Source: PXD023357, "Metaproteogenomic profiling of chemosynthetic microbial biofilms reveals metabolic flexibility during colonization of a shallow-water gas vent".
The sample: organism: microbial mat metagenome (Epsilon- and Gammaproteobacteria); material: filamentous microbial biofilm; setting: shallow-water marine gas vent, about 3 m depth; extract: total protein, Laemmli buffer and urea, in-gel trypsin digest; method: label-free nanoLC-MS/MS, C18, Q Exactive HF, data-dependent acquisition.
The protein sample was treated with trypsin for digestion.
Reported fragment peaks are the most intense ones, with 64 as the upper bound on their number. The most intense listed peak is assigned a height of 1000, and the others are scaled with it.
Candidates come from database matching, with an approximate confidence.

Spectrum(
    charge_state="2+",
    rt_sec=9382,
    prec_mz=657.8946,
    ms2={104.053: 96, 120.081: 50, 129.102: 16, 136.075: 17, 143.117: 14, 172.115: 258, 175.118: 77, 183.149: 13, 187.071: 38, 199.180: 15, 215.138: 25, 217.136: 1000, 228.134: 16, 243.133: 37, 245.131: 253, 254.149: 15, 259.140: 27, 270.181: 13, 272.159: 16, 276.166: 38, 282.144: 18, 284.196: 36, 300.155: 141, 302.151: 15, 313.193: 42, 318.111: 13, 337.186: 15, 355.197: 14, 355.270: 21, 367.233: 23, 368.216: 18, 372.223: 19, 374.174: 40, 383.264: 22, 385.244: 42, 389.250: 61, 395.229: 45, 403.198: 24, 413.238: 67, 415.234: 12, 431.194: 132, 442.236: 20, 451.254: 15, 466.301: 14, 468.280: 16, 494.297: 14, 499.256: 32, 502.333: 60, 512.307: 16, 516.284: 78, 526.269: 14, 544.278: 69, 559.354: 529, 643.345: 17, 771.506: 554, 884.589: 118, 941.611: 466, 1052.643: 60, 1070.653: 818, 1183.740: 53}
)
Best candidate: MIEGLLVGLLTR [firm, 99%]
Modifications: none | Chemical formula: C59H107N15O16S | Calculated monoisotopic mass: 1313.7741 Da | Precursor mass error: +0.4 ppm | Intensity explained: 86% | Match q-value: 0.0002 | Order taken from the database: L6-V7
Explained peaks:
217.136 → a2+
1070.653 → y10+
771.506 → y7+
559.354 → y5+
941.611 → y9+
245.131 → b2+
300.155 → int. IEG
431.194 → b4+
884.589 → y8+
104.053 → imm(M)
516.284 → a5+
175.118 → y1+
544.278 → b5+
413.238 → int. IEGL
389.250 → y3+
1052.643 → y10-H2O+
502.333 → y4+
1183.740 → y11+
385.244 → int. GLLT
374.174 → b3+
187.071 → int. EG
276.166 → y2+
243.133 → int. IE
284.196 → int. GLL
259.140 → y2-NH3+
215.138 → int. LT
403.198 → a4+
383.264 → int. GLLV
372.223 → y3-NH3+
282.144 → int. IEG-H2O
526.269 → b5-H2O+
270.181 → int. LVG